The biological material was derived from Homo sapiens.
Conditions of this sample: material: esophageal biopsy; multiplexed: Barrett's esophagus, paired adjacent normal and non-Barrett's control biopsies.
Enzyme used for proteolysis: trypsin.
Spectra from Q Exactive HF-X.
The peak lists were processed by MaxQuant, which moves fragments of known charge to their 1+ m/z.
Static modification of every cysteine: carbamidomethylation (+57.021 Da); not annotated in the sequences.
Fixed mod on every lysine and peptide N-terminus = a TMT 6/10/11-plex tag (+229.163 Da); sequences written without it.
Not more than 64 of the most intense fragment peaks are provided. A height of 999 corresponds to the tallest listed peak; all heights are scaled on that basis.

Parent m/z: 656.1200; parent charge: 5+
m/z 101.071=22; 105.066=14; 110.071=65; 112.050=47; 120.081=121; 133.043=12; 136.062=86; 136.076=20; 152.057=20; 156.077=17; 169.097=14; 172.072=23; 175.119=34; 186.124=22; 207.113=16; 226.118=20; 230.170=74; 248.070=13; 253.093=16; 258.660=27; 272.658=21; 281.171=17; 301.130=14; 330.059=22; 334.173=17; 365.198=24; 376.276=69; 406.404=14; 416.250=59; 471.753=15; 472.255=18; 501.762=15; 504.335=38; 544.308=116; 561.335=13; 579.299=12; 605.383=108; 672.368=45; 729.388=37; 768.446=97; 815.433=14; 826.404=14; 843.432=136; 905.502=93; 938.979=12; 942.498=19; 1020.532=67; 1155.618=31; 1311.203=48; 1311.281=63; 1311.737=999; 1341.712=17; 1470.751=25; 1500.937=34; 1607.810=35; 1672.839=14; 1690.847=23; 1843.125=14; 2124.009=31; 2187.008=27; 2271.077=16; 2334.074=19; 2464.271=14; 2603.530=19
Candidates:
1. WQQGNVFSCSVM(+15.99)HEALHNHYTQK picked at isotope +1: probable, 90%
Mods: oxidation on M12
Elemental formula: C138[13C]8H217N39[15N]2O41S2
Explained intensity: 37%
Bonds covered: 11 of 22
Neutral mass: 3275.564 Da (M+1 peak)
Order not shown by the fragments: F7-N18
Annotation: 376.276 y1+, 504.335 y2+, 605.383 y3+, 768.446 y4+, 905.502 y5+, 416.250 b1+, 544.308 b2+, 672.368 b3+, 729.388 b4+, 843.432 b5+, 942.498 b6+, 501.762 y6-NH3++, 826.404 b5-NH3+, 815.433 a5+, 334.173 int VFS, 101.071 imm(Q), 110.071 imm(H), 120.081 imm(F), 133.043 imm(C(cam)), 136.076 imm(Y), 230.170 tag ion